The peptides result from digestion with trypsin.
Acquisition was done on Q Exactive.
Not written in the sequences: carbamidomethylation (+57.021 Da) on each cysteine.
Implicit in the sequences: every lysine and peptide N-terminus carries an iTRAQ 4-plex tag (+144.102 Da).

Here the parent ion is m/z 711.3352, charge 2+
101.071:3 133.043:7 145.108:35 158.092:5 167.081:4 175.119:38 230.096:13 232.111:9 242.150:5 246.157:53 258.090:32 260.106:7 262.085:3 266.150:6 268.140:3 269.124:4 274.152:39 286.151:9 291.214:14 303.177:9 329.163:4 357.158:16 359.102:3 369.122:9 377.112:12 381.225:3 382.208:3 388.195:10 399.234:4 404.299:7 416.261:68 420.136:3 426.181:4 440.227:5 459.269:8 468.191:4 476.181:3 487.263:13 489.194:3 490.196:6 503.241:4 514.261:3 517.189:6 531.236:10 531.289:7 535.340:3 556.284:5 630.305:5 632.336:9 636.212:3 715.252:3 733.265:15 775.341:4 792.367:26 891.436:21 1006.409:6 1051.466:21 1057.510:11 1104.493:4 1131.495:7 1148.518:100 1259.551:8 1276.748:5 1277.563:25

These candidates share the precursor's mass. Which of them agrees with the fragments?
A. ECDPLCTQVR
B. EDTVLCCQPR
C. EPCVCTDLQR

C, sequence EPCVCTDLQR. Matching b and y ions: 3 for A, 3 for B and 13 for C.

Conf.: near certain, 99%
Matched peaks:
  101.071 Q immonium
  133.043 C(cam) immonium
  145.108 intact tag
  158.092 y1-NH3+
  175.119 y1+
  230.096 internal-PC-CO
  232.111 internal-CV-CO
  242.150 internal-LQ
  246.157 a1+
  258.090 internal-PC
  260.106 internal-CV
  262.085 internal-CT
  274.152 b1+
  286.151 y2-NH3+
  303.177 y2+
  357.158 internal-PCV
  359.102 internal-CTD-H2O
  377.112 internal-CTD
  399.234 y3-NH3+
  416.261 y3+
  420.136 internal-CVC
  476.181 internal-VCTD
  490.196 internal-CTDL
  503.241 a3+
  514.261 y4-NH3+
  517.189 internal-PCVC
  531.236 b3+
  531.289 y4+
  630.305 b4+
  632.336 y5+
  733.265 internal-PCVCTD
  775.341 y6-NH3+
  792.367 y6+
  891.436 y7+
  1006.409 b7+
  1051.466 y8+
  1131.495 y9-NH3+
  1148.518 y9+